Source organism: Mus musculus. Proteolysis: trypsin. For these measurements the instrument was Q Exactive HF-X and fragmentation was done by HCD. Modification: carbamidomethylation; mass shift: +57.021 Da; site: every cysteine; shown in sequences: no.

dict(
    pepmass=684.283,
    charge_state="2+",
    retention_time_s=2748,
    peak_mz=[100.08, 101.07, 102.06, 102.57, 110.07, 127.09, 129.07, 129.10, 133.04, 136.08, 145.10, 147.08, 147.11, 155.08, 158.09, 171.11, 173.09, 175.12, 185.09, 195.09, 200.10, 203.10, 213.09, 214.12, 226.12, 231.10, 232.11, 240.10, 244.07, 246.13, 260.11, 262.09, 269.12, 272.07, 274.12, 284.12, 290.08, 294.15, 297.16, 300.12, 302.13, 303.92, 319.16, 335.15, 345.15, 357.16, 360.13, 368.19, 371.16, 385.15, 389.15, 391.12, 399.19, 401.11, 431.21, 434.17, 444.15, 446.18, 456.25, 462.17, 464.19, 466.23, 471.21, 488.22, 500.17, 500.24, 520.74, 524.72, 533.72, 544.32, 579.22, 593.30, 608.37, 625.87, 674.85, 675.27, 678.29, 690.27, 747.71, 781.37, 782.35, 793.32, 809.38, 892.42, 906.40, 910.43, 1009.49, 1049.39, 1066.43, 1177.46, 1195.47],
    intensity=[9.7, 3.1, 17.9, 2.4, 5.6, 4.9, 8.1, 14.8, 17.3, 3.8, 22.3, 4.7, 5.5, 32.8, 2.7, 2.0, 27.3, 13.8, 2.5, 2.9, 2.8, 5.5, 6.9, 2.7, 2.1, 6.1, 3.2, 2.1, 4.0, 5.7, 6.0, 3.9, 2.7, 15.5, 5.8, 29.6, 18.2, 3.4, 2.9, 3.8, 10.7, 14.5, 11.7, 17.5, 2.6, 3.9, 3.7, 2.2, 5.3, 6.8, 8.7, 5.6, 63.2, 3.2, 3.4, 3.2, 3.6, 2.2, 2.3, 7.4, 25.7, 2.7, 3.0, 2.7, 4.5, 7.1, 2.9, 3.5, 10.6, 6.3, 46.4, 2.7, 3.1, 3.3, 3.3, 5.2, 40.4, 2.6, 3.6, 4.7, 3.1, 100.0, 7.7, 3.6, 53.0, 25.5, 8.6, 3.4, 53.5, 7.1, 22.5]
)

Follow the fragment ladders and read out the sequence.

The 2+ precursor ion, m/z 684.283, has neutral mass 1366.551 Da.

Series: y; read from: C-terminus; start: water plus a proton (19.018):
y1 175.12: +156.10 = R
y2 335.15: +160.03 = C(+57.02)
y3 464.19: +129.04 = E
y4 579.22: +115.03 = D
y5 678.29: +99.07 = V
y6 793.32: +115.03 = D
y7 906.40: +113.08 = L/I
y8 1066.43: +160.03 = C(+57.02)
y9 1195.47: +129.04 = E
Gap between the last y ion and the whole peptide (MH+): 172.09 = a gap that may be A + T (this step gives no order)

With a proton (1.007) as the starting point, the b ladder from the N-terminus reads:
b2 173.09: +172.08 = a gap that may be A + T (this step gives no order)
b3 302.13: +129.04 = E
b4 462.17: +160.04 = C(+57.02)

Reading, N- to C-terminus: <gap 172.08>ECLDVDECR (unresolved stretches are given as masses). Any L could be I.

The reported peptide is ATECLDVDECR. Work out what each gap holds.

172.08 Da is AT, whose residues add up to 172.085.
Peptide mass: 1366.549 Da (calculated).

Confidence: almost certain, 99%
Fragment matches:
m/z 102.06: imm(E)
m/z 133.04: imm(C(cam))
m/z 145.10: a2
m/z 155.08: b2-H2O
m/z 158.09: y1-NH3
m/z 173.09: b2
m/z 175.12: y1
m/z 203.10: int TE-CO
m/z 213.09: int TE-H2O
m/z 231.10: int TE
m/z 246.13: int CL-CO
m/z 262.09: int EC-CO
m/z 272.07: int EC-H2O
m/z 274.12: int CL
m/z 284.12: b3-H2O
m/z 290.08: int EC
m/z 302.13: b3
m/z 335.15: y2
m/z 389.15: int CLD
m/z 434.17: a4
m/z 444.15: b4-H2O
m/z 446.18: y3-H2O
m/z 462.17: b4
m/z 464.19: y3
m/z 488.22: int CLDV
m/z 524.72: y8-H2O 2+
m/z 533.72: y8 2+
m/z 579.22: y4
m/z 675.27: prec-H2O 2+
m/z 678.29: y5
m/z 793.32: y6
m/z 906.40: y7
m/z 1066.43: y8
m/z 1177.46: y9-H2O
m/z 1195.47: y9
Probable co-eluting peptide: AGACVTSESTVMR (2+), giving b2 129.07, b3 200.10, b4 360.13, y7 809.38, y8 910.43